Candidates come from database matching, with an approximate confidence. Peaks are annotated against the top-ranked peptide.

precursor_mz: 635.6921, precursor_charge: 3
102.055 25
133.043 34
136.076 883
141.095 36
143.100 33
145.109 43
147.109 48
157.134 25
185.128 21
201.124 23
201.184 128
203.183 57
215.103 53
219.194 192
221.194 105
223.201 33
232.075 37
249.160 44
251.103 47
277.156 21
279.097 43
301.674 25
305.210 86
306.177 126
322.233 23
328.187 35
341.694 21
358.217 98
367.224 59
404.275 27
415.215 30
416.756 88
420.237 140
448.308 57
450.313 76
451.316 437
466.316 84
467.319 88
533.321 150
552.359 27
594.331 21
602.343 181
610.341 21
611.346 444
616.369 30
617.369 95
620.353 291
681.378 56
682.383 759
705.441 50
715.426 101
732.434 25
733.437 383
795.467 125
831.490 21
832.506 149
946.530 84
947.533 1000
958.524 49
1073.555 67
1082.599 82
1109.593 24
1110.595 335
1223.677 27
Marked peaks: y1+ +K[iTRAQ8plex] = 451.316 | y2+ +C[Carbamidomethyl] = 611.346 | y2++ = 306.177 | y3+ +A = 682.383 | y3++ = 341.694 | y4+ +I = 795.467 | y5+ +Y = 958.524 | y6+ +D = 1073.555 | b1+ +[iTRAQ8plex]-D = 420.237 | b2+ +I = 533.321 | b3+ +S = 620.353 | b4+ +L = 733.437 | b5+ +V = 832.506 | b6+ +D = 947.533 | b7+ +Y = 1110.595 | b8+ +I = 1223.677 | b3-H2O+ = 602.343 | b4-H2O+ = 715.426 | a4+ = 705.441 | a7+ = 1082.599 | int. IA-CO = 157.134 | int. IA = 185.128 | int. IS = 201.124 | int. VD = 215.103 | int. AC[Carbamidomethyl] = 232.075 | int. YI-CO = 249.160 | int. DY-CO = 251.103 | int. YI = 277.156 | int. DY = 279.097 | int. LVD = 328.187 | int. SLVD = 415.215 | immonium C(cam) = 133.043 | immonium Y = 136.076 | tag ion = 305.210
Peptide candidates: {"[iTRAQ8plex]-DISLVDYIAC[Carbamidomethyl]K[iTRAQ8plex]": "99%"}
Elemental formula: C71[13C]14H141N19[15N]2O25S | Calculated monoisotopic mass: 1904.0539 Da | Error: +0.3 ppm | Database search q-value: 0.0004 | Protein: Small ribosomal subunit protein uS7 domain-containing protein (PHATRDRAFT_29097, B7G544) | Residues: 53-63

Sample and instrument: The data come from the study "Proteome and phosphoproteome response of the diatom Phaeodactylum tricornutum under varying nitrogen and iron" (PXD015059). This one is from Phaeodactylum tricornutum. The sample: material: cells. Protease used: trypsin. The spectra were recorded on LTQ Orbitrap Velos.